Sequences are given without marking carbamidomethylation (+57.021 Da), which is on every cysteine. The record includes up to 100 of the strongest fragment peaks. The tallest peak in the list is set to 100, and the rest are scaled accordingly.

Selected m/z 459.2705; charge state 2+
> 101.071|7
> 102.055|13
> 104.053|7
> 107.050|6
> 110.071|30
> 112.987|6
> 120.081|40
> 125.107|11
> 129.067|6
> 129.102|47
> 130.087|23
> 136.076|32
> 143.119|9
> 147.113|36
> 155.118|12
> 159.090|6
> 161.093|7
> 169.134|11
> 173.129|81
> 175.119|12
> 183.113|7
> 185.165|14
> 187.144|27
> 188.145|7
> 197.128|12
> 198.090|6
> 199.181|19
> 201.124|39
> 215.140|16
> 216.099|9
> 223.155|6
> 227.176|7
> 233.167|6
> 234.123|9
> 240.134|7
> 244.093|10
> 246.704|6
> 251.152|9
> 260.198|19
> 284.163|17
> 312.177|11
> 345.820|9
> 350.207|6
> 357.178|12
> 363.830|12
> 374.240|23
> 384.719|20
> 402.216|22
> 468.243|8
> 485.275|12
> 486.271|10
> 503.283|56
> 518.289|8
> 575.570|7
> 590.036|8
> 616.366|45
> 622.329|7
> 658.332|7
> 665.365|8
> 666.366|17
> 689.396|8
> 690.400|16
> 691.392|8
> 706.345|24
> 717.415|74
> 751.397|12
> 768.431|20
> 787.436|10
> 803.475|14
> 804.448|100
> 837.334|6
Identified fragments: imm. E 102.055, y1-H2O+ 129.102, y1-NH3+ 130.087, y1+ 147.113, a2+ 173.129, b2-H2O+ 183.113, int. TI-CO 187.144, int. TI-H2O 197.128, b2+ 201.124, int. TI 215.140, int. EN-CO 216.099, int. EN 244.093, y2+ 260.198, b3-H2O+ 284.163, y6-H2O++ 350.207, int. IEN 357.178, y3+ 374.240, y4-H2O+ 485.275, y4+ 503.283, y5+ 616.366, y6+ 717.415, y7+ 804.448
Putative peptide: LSTIENLK
Assignment confidence: firm
Chemical formula: C40H72N10O14; Monoisotopic mass: 916.5229 Da; Error: +3.8 ppm; Bonds covered: 7 of 7; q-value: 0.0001; Precursor neutral mass: 916.526 Da; Stretches of unproven order: none

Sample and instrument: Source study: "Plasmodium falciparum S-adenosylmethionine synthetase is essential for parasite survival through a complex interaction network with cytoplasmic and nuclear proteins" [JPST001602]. Conditions of this sample: organism: Plasmodium falciparum; strain: NF54; extract: streptavidin pull-down of biotinylated proteins; method: nanoLC-MS/MS Orbitrap Exploris 480 DDA positive mode. Proteins were digested with trypsin. These are HCD spectra.